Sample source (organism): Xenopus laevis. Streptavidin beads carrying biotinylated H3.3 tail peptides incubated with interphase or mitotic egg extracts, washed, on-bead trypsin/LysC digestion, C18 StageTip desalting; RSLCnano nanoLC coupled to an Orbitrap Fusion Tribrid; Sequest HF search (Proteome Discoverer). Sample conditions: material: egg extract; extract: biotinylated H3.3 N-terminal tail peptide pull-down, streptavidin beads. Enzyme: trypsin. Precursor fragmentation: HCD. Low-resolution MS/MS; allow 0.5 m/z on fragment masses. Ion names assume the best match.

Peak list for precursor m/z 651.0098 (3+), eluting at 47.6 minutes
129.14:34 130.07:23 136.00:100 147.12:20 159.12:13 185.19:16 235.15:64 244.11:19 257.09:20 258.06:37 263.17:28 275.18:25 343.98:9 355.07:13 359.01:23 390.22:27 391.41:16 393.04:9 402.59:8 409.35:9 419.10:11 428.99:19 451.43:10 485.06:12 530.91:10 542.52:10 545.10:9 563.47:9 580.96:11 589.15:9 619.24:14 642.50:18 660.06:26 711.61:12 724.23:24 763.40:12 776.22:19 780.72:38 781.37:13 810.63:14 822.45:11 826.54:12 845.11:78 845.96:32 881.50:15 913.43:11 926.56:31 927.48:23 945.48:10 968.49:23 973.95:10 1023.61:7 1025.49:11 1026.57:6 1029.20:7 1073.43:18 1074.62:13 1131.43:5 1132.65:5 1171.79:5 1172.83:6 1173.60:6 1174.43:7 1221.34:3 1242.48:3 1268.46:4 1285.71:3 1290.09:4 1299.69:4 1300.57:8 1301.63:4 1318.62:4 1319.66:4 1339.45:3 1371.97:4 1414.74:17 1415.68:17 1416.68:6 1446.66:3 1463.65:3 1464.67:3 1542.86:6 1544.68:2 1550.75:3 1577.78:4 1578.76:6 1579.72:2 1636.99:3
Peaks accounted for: y1 at 147.12, y2 at 275.18, y3 at 390.22, y10^2 at 580.96, y12^2 at 660.06, y13 at 1446.66, y13^2 at 724.23, y14^2 at 780.72, y15^2 at 845.11, y16^2 at 926.56, b2 at 263.17, b14^2 at 781.37, y1-H2O at 129.14, y2-H2O at 257.09, y14-NH3 at 1542.86, a2 at 235.15, a7 at 763.40, Imm-Y at 136.00
Rank 1: VYELQASRVSSDLIDQK, confident, 99%
PTMs: none
Formula: C84H139N23O30
Precursor mass error: +0.9 ppm
Cleavages seen: 9 of 16
Order not shown by the fragments: A6-S7, R8-I14